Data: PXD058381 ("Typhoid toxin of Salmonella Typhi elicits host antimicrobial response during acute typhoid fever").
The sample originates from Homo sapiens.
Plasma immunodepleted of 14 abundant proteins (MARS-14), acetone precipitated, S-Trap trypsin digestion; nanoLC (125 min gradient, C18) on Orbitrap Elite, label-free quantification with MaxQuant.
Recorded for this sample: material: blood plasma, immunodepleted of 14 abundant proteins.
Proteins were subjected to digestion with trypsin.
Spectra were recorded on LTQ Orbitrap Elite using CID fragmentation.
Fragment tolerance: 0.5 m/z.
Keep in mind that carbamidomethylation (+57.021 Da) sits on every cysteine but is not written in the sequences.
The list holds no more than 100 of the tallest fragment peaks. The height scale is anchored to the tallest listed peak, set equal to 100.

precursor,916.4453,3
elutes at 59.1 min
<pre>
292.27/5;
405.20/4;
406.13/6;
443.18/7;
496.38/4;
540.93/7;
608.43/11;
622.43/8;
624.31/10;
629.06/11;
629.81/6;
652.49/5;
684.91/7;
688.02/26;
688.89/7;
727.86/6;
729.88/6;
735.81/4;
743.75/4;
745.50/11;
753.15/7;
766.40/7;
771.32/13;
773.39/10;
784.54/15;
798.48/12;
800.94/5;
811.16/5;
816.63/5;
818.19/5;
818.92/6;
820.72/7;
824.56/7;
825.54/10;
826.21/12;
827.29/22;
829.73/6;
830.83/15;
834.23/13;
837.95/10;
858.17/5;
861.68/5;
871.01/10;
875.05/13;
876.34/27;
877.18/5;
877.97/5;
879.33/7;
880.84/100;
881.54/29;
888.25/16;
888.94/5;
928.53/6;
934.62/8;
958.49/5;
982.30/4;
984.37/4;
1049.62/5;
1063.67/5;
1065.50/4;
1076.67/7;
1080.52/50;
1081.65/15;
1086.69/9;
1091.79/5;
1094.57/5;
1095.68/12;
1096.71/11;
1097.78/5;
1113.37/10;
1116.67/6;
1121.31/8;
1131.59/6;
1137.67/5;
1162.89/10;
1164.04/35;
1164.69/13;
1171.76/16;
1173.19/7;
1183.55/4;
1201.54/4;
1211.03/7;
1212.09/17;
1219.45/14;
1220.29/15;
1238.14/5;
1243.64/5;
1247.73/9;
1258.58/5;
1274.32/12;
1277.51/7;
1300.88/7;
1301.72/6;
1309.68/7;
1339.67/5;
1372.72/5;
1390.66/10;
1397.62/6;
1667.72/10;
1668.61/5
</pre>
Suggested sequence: CPFPSRP(ox)DNGFVNYPAKPTLYYK (very low) / CP(ox)FPSRPDNGFVNYPAKPTLYYK (very low) / CPFP(ox)SRPDNGFVNYPAKPTLYYK (very low)
Same sequence; the site is what is uncertain.
Protein match: Beta-2-glycoprotein 1 (APOH, P02749)
Precursor neutral mass: 2746.314 Da
Explained peaks (best match): 784.54 (y6) | 1080.52 (y9 +PAK) | 1243.64 (y10 +Y) | 888.25 (y15++) | 405.20 (b3 +CPF) | 745.50 (b6 +PSR) | 1390.66 (b12) | 1667.72 (b14 +NY) | 834.23 (b14++) | 1219.45 (b21++) | 766.40 (y6-H2O) | 1063.67 (y9-NH3) | 825.54 (b14-H2O++) | 830.83 (y14++ or y21+++) | 1668.61 (b14 M+1)